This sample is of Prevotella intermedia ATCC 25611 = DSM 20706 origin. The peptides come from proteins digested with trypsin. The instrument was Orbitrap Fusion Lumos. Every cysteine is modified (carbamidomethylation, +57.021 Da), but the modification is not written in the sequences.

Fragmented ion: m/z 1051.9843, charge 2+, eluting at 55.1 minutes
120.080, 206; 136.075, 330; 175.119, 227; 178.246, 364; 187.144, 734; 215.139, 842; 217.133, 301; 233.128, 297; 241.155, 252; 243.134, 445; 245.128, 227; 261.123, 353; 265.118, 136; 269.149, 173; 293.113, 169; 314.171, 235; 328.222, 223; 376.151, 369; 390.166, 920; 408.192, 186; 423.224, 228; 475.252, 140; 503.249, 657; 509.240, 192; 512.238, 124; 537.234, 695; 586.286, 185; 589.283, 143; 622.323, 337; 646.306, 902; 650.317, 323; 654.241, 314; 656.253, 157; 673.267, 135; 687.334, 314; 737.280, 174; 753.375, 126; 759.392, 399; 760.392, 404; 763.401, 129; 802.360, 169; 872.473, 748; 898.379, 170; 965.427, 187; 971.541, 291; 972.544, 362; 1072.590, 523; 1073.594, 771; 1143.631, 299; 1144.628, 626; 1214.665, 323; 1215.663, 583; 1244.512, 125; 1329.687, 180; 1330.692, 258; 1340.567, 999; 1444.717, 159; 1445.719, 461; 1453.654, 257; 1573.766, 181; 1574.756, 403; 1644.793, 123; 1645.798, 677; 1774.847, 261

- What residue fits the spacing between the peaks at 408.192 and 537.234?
  That is a gap of 129.042, so it matches glutamate (E) (residue mass 129.043).

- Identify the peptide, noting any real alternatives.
  FPYEIIPYDYDTYFEK
P(correct): 99%
Also possible: n/a

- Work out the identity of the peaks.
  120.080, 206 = imm. F; 136.075, 330 = imm. Y; 175.119, 227 = unassigned; 178.246, 364 = unassigned; 187.144, 734 = unassigned; 215.139, 842 = unassigned; 217.133, 301 = a2; 233.128, 297 = unassigned; 241.155, 252 = unassigned; 243.134, 445 = unassigned; 245.128, 227 = b2; 261.123, 353 = unassigned; 265.118, 136 = unassigned; 269.149, 173 = unassigned; 293.113, 169 = unassigned; 314.171, 235 = unassigned; 328.222, 223 = unassigned; 376.151, 369 = internal PYD; 390.166, 920 = internal PYE; 408.192, 186 = b3; 423.224, 228 = y3; 475.252, 140 = unassigned; 503.249, 657 = internal PYEI; 509.240, 192 = a4; 512.238, 124 = unassigned; 537.234, 695 = b4; 586.286, 185 = y4; 589.283, 143 = unassigned; 622.323, 337 = a5; 646.306, 902 = unassigned; 650.317, 323 = b5; 654.241, 314 = internal PYDYD; 656.253, 157 = unassigned; 673.267, 135 = unassigned; 687.334, 314 = y5; 737.280, 174 = unassigned; 753.375, 126 = unassigned; 759.392, 399 = unassigned; 760.392, 404 = unassigned; 763.401, 129 = b6; 802.360, 169 = y6; 872.473, 748 = unassigned; 898.379, 170 = unassigned; 965.427, 187 = y7; 971.541, 291 = unassigned; 972.544, 362 = unassigned; 1072.590, 523 = unassigned; 1073.594, 771 = unassigned; 1143.631, 299 = unassigned; 1144.628, 626 = unassigned; 1214.665, 323 = unassigned; 1215.663, 583 = unassigned; 1244.512, 125 = unassigned; 1329.687, 180 = unassigned; 1330.692, 258 = unassigned; 1340.567, 999 = y10; 1444.717, 159 = unassigned; 1445.719, 461 = unassigned; 1453.654, 257 = y11; 1573.766, 181 = unassigned; 1574.756, 403 = unassigned; 1644.793, 123 = unassigned; 1645.798, 677 = unassigned; 1774.847, 261 = unassigned
Probable co-eluting peptide: TILEAEDDAATVLLGNNWR, 2+, precursor 1051.03. Ions: y1 175.119, b2 215.139, b3 328.222, y4 589.283, y5 646.306, y6 759.392, y7 872.473, y8 971.541, y9 1072.590, y10 1143.631, y11 1214.665, y12 1329.687, y13 1444.717, y14 1573.766, y15 1644.793